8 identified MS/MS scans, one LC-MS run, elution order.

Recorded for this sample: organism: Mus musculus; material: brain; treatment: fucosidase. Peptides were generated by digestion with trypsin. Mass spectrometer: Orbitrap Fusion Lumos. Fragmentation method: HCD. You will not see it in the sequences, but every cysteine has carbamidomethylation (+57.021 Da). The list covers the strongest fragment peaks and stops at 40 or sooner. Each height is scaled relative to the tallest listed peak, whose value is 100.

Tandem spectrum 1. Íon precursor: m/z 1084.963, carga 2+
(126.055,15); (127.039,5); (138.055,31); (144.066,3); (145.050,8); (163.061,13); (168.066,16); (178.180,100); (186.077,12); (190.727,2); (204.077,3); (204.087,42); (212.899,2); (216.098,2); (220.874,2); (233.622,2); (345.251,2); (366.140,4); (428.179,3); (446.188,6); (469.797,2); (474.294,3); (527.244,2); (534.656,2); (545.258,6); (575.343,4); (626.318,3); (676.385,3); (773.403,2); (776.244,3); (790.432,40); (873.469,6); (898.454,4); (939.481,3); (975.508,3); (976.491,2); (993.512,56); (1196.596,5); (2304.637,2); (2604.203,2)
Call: N(HexNAc2Hex6)TTEVVK
Certainty: 0.90
Identified fragments: 138.055 [ox HexNAc fragment], 144.066 [ox HexNAc fragment], 168.066 [ox HexNAc-2H2O], 186.077 [ox HexNAc-H2O], 204.087 [ox HexNAc], 216.098 [b2], 345.251 [y3], 366.140 [ox HexHexNAc], 428.179 [b4-H2O], 446.188 [b4], 474.294 [y4], 527.244 [b5-H2O], 545.258 [b5], 575.343 [y5], 626.318 [b6-H2O], 676.385 [y6], 790.432 [Y0], 993.512 [Y1], 1196.596 [Y2]

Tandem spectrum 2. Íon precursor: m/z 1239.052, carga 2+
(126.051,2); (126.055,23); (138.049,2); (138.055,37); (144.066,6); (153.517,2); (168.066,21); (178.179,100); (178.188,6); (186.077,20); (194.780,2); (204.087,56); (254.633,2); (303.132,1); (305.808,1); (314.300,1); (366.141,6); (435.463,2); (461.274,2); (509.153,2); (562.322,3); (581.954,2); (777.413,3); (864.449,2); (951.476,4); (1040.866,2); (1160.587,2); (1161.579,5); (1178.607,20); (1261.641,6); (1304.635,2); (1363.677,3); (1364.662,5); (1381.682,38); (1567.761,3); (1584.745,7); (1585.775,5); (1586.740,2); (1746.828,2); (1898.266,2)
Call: LNSSSQTNSLK, glycosylated (about 1298 Da of glycan, composition uncertain)
Certainty: 0.90
Identified fragments: 138.055 [ox HexNAc fragment], 144.066 [ox HexNAc fragment], 168.066 [ox HexNAc-2H2O], 186.077 [ox HexNAc-H2O], 204.087 [ox HexNAc], 303.132 [internal SSQ], 366.141 [ox HexHexNAc], 461.274 [y4], 562.322 [y5], 777.413 [y7], 864.449 [y8], 951.476 [y9], 1178.607 [Y0], 1381.682 [Y1], 1746.828 [Y3]

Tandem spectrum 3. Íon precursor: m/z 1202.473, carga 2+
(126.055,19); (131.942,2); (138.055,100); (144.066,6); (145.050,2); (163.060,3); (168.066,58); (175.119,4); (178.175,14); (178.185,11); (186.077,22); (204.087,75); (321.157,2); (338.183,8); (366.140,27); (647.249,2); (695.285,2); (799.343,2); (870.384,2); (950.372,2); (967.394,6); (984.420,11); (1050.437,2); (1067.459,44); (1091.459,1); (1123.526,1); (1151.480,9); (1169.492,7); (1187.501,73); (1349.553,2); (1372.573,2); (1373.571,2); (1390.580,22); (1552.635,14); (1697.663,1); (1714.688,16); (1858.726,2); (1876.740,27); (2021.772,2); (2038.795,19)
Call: N(HexNAc3Hex5)ASNMEYR
Certainty: 0.90
Identified fragments: 138.055 [ox HexNAc fragment], 144.066 [ox HexNAc fragment], 168.066 [ox HexNAc-2H2O], 175.119 [y1], 186.077 [ox HexNAc-H2O], 204.087 [ox HexNAc], 321.157 [y2-NH3], 338.183 [y2], 366.140 [ox HexHexNAc], 647.249 [b6], 695.285 [y5-NH3], 799.343 [y6], 870.384 [y7], 984.420 [Y0], 1187.501 [Y1], 1390.580 [Y2], 1552.635 [Y3], 1714.688 [Y4], 1876.740 [Y5]

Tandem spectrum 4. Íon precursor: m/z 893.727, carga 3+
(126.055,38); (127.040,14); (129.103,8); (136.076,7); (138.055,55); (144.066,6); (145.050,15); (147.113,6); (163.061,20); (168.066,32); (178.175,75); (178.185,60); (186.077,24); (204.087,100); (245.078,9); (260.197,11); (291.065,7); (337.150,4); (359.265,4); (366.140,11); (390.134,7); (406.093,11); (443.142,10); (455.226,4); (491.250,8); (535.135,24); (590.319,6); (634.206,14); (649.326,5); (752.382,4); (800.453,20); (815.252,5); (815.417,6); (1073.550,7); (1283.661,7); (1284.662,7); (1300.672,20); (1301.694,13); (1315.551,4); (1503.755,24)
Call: LN(HexNAc2Hex6)GTDPIVAADSK
Certainty: 0.90
Identified fragments: 129.103 [y1-H2O], 138.055 [ox HexNAc fragment], 144.066 [ox HexNAc fragment], 147.113 [y1], 168.066 [ox HexNAc-2H2O], 186.077 [ox HexNAc-H2O], 204.087 [ox HexNAc], 366.140 [ox HexHexNAc], 491.250 [y5], 590.319 [y6], 752.382 [Y1^2+], 800.453 [y8], 1073.550 [y11], 1300.672 [Y0], 1503.755 [Y1]

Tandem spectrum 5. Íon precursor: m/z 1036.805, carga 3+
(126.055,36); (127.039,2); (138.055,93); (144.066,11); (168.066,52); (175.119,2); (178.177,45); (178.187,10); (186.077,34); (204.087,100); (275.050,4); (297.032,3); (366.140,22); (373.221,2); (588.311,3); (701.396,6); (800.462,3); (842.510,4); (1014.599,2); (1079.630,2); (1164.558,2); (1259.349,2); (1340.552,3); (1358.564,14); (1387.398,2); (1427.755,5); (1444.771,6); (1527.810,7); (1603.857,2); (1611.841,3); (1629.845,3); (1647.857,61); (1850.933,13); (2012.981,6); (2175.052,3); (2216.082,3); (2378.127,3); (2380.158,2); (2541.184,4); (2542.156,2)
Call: AN(HexNAc5Hex4)STGTLVITNPTR
Certainty: 0.90
Identified fragments: 138.055 [ox HexNAc fragment], 144.066 [ox HexNAc fragment], 168.066 [ox HexNAc-2H2O], 175.119 [y1], 186.077 [ox HexNAc-H2O], 204.087 [ox HexNAc], 366.140 [ox HexHexNAc], 373.221 [y3], 588.311 [y5], 701.396 [y6], 800.462 [y7], 1014.599 [y9], 1444.771 [Y0], 1647.857 [Y1], 1850.933 [Y2], 2012.981 [Y3], 2175.052 [Y4]

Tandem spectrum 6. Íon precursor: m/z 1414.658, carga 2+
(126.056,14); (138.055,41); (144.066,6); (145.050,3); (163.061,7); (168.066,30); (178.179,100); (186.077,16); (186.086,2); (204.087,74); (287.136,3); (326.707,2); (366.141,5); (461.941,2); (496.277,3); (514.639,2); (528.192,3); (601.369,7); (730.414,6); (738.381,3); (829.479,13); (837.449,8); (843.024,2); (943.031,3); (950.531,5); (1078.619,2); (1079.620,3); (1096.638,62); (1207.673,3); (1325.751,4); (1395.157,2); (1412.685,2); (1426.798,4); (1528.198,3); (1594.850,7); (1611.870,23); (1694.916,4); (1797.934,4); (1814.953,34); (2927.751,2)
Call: AN(HexNAc2Hex5)TTQPGIVEGGQVLK
Certainty: 0.90
Identified fragments: 138.055 [ox HexNAc fragment], 144.066 [ox HexNAc fragment], 168.066 [ox HexNAc-2H2O], 186.077 [ox HexNAc-H2O], 186.086 [b2], 204.087 [ox HexNAc], 287.136 [b3], 366.141 [ox HexHexNAc], 496.277 [internal PGIVE], 528.192 [ox Hex2HexNAc], 601.369 [y6], 730.414 [y7], 829.479 [y8], 1078.619 [y11-H2O], 1079.620 [y11-NH3], 1096.638 [y11], 1207.673 [y12-NH3], 1325.751 [y13], 1426.798 [y14], 1611.870 [Y0], 1814.953 [Y1]

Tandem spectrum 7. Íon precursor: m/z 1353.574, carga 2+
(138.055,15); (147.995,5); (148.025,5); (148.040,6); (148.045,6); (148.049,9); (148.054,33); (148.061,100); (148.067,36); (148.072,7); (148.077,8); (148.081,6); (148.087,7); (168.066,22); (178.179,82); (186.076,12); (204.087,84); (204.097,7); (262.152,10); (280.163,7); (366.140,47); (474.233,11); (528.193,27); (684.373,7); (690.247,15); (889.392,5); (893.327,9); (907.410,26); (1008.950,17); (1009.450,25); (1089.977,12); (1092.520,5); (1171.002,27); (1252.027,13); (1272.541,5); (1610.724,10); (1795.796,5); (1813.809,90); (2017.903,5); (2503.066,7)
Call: FEN(HexNAc3Hex3)QTCFPLPDSR
Certainty: 0.90
Identified fragments: 138.055 [ox HexNAc fragment], 168.066 [ox HexNAc-2H2O], 186.076 [ox HexNAc-H2O], 204.087 [ox HexNAc], 262.152 [y2], 366.140 [ox HexHexNAc], 474.233 [y4], 528.193 [ox Hex2HexNAc], 684.373 [y6], 907.410 [Y1^2+], 1008.950 [Y2^2+], 1009.450 [Y2^2+ isotope], 1089.977 [Y3^2+], 1092.520 [y9], 1171.002 [Y4^2+], 1252.027 [Y5^2+], 1610.724 [Y0], 1813.809 [Y1], 2503.066 [Y5]

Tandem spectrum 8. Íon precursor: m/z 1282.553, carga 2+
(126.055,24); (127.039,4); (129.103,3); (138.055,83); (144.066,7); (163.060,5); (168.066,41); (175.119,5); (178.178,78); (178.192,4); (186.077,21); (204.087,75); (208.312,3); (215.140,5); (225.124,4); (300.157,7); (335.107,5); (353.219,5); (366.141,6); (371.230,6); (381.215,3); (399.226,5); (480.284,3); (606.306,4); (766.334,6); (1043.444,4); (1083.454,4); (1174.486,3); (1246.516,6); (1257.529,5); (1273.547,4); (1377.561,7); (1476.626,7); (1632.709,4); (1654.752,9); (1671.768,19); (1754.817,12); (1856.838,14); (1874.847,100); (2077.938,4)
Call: ELGVVMYN(HexNAc2Hex3)CSCLAR
Certainty: 0.90
Identified fragments: 138.055 [ox HexNAc fragment], 144.066 [ox HexNAc fragment], 168.066 [ox HexNAc-2H2O], 175.119 [y1], 186.077 [ox HexNAc-H2O], 204.087 [ox HexNAc], 215.140 [a2], 225.124 [b2-H2O], 300.157 [b3], 366.141 [ox HexHexNAc], 371.230 [a4], 381.215 [b4-H2O], 399.226 [b4], 480.284 [b5-H2O], 606.306 [y5], 766.334 [y6], 1043.444 [y8], 1174.486 [y9], 1273.547 [y10], 1671.768 [Y0], 1874.847 [Y1], 2077.938 [Y2]